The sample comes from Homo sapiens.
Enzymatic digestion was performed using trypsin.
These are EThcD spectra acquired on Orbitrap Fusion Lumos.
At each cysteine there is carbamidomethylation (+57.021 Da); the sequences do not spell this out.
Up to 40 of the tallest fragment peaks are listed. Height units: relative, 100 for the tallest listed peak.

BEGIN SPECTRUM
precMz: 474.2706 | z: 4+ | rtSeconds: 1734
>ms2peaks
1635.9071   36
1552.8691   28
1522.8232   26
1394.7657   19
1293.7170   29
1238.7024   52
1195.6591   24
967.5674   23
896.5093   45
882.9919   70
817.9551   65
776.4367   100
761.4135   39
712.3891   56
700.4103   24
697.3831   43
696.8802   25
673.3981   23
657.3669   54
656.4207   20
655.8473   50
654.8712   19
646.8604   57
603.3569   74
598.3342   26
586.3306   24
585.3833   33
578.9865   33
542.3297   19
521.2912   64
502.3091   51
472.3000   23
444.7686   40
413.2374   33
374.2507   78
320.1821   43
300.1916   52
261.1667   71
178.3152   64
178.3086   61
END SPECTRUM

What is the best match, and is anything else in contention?
SRLQTAPVPMPDLKNVK (confidence 99%)

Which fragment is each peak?
261.17 -> c2, 320.18 -> b6-18^2, 374.25 -> c3, 413.24 -> y11^3, 472.30 -> z4, 502.31 -> c4, 521.29 -> y9^2, 585.38 -> z5, 586.33 -> b5, 598.33 -> c11^2, 603.36 -> c5, 646.86 -> z12^2, 654.87 -> y12^2, 655.85 -> c12^2, 657.37 -> b6, 696.88 -> y13-17^2, 697.38 -> z13^2, 700.41 -> z6, 712.39 -> c13^2, 761.41 -> z14^2, 776.44 -> c14^2, 817.96 -> z15^2, 882.99 -> c16^2, 967.57 -> c9, 1195.66 -> c11, 1293.72 -> z12+1, 1394.77 -> z13+1, 1522.82 -> z14+1, 1635.91 -> z15+1

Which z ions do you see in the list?
z4, z5, z6, z12, z13, z14 and z15.

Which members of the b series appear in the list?
b5 and b6.

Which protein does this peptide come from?
Microtubule-associated protein tau (MAPT, P10636), residues 558 to 574.